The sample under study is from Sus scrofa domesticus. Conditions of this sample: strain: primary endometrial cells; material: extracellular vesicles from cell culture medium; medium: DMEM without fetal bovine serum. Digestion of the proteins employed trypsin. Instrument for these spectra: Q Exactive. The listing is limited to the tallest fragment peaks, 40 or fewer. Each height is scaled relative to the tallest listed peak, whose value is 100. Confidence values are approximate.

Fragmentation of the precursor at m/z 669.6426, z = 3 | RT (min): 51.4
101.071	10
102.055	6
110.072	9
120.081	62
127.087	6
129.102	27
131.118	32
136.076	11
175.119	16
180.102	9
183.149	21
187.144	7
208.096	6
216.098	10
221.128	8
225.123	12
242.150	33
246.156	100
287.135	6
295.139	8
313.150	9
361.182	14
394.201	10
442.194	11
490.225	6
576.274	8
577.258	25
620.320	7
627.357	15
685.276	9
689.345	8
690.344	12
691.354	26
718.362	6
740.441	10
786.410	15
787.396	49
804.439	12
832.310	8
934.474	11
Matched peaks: 175.119 is y1 +R, 246.156 is y2 +A, 361.182 is y3 +N[Deamidated], 490.225 is y4 +E, 577.258 is y5 +S, 690.344 is y6 +I, 787.396 is y7 +P, 394.201 is y7^2, 242.150 is b2 +LQ, 225.123 is b2-NH3, 216.098 is int SQ, 295.139 is int QPS-H2O, 313.150 is int QPS, 442.194 is int PSQE, 685.276 is int PSQENE, 101.071 is immonium Q, 102.055 is immonium E, 120.081 is immonium F
Candidate peptides:
1) LQPSQENEM[Oxidation]FPISEN[Deamidated]AR: 0.98
Intensity explained: 60%; Bond coverage: 8 of 16; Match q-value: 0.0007; Measured neutral mass: 2005.906 Da; Residues the ladder does not order: L1-Q2, P3-F10